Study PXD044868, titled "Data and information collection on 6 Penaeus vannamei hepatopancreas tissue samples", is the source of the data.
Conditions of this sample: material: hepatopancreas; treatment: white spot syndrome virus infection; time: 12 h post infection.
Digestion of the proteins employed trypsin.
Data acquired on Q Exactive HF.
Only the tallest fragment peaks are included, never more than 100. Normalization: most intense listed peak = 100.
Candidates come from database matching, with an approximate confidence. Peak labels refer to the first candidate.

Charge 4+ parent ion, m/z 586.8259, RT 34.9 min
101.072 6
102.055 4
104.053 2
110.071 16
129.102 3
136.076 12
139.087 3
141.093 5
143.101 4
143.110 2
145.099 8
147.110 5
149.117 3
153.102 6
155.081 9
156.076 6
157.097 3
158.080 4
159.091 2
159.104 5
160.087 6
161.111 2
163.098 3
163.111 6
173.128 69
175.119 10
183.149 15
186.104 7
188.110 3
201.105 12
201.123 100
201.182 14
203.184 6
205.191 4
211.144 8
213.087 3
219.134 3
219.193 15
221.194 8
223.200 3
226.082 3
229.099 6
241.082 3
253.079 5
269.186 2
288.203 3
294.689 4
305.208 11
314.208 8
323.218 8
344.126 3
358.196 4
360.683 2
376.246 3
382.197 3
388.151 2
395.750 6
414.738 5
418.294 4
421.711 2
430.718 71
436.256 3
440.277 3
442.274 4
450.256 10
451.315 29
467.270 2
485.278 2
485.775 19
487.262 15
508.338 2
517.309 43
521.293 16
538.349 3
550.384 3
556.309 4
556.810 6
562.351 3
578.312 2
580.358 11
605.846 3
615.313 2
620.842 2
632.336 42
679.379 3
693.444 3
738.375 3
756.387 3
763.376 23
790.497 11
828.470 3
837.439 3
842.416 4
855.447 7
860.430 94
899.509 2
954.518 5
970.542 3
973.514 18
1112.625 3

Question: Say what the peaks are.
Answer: 451.315 = y1 +K[+304.2054] | 580.358 = y2 +E | 693.444 = y3 +I | 790.497 = y4 +P | 395.750 = y4²⁺ | 442.274 = b1 +[+304.2054]-H | 358.196 = b3²⁺ +LC[+57.0215] | 828.470 = b4 +L | 414.738 = b4²⁺ | 899.509 = b5 +A | 450.256 = b5²⁺ | 970.542 = b6 +A | 485.775 = b6²⁺ | 521.293 = b7²⁺ +A | 1112.625 = b8 +A | 556.810 = b8²⁺ | 620.842 = b9²⁺ +Q | 562.351 = y2-H2O | 101.072 = Q immonium | 102.055 = E immonium | 110.071 = H immonium

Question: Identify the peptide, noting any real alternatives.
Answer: {"[+304.2054]-HLC[+57.0215]LAAAAQENAPIEK[+304.2054]": 0.99}

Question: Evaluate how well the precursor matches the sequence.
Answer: The m/z should be 586.8280 in theory, so the error is -3.6 ppm.

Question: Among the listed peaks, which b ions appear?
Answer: b1, b3, b4, b5, b6, b7, b8 and b9.

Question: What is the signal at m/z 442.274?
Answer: mz=442.274; ion=b1; description=the first residue (H), charge 1+

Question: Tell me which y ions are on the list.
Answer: y1, y2, y3 and y4.